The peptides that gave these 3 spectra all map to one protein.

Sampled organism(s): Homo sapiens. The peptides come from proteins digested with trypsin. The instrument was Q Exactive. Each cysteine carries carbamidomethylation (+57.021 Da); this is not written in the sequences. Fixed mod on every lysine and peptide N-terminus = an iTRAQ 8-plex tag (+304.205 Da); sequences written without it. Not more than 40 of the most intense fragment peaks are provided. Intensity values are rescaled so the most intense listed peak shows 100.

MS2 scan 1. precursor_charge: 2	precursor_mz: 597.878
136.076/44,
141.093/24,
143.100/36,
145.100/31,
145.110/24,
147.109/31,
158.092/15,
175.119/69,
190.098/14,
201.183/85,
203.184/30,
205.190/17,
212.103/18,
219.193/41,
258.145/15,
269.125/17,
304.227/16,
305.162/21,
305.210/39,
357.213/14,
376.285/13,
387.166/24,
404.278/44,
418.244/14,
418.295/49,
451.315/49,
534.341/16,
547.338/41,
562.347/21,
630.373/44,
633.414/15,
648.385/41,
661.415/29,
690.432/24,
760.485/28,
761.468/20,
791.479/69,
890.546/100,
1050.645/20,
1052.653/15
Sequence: VTGVVLFR, probability 0.99
Peak annotations: y1-17 (158.092); y1 (175.119); int(TGV) (258.145); y2-17 (305.162); int(TGVV) (357.213); a1 (376.285); b1 (404.278); y3-17 (418.244); y4 (534.341); b3 (562.347); y5 (633.414); b4 (661.415); y6 (690.432); b5 (760.485); y7 (791.479)

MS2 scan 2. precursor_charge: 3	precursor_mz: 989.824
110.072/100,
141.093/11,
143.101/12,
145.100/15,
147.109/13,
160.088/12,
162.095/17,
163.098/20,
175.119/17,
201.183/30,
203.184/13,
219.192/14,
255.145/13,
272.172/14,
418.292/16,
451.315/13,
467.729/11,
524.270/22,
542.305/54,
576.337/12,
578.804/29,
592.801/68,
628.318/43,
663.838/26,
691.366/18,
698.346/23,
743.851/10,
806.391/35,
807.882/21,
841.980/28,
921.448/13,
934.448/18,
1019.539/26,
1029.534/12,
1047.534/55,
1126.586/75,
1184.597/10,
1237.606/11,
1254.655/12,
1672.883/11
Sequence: RDDDGALHAACQVQPSATLDAAQPR, probability 0.99
Peak annotations: imm. H (110.072); y1 (175.119); y2-17 (255.145); y2 (272.172); b6^2 (467.729); b7^2 (524.270); y5 (542.305); b2 (576.337); b8^2 (592.801); b9^2 (628.318); b10^2 (663.838); b3 (691.366); b11^2 (743.851); b4 (806.391); b12^2 (807.882); b14^2 (921.448); b6 (934.448); a7 (1019.539); y10 (1029.534); b7 (1047.534); y11 (1126.586); b8 (1184.597); b9-18 (1237.606); y12 (1254.655)

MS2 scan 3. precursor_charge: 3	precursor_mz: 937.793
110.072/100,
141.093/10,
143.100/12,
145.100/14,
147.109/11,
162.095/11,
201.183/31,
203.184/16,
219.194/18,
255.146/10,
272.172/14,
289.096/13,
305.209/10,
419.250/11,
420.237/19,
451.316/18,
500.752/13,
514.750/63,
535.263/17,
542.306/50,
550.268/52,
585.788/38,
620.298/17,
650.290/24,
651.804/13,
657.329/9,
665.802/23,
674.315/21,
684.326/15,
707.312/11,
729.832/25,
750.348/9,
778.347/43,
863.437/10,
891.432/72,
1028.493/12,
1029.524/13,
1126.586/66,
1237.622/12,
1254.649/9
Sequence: DDDGALHAACQVQPSATLDAAQPR, probability 0.99
Peak annotations: imm. H (110.072); y2-17 (255.146); y2 (272.172); int(CQ) (289.096); whole tag (305.209); b1 (420.237); b7^2 (514.750); b2 (535.263); y5 (542.306); b8^2 (550.268); b9^2 (585.788); b3 (650.290); y6 (657.329); b10^2 (665.802); b4 (707.312); b11^2 (729.832); b5 (778.347); a6 (863.437); b6 (891.432); b7 (1028.493); y10 (1029.524); y11 (1126.586); y12-17 (1237.622); y12 (1254.649)

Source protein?
Extracellular superoxide dismutase [Cu-Zn] (SOD3, P08294).

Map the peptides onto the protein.
RDDDGALHAACQVQPSATLDAAQPR (53-77), DDDGALHAACQVQPSATLDAAQPR (54-77), VTGVVLFR (78-85).

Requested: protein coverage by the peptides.
14% of the sequence (33 out of 240 residues).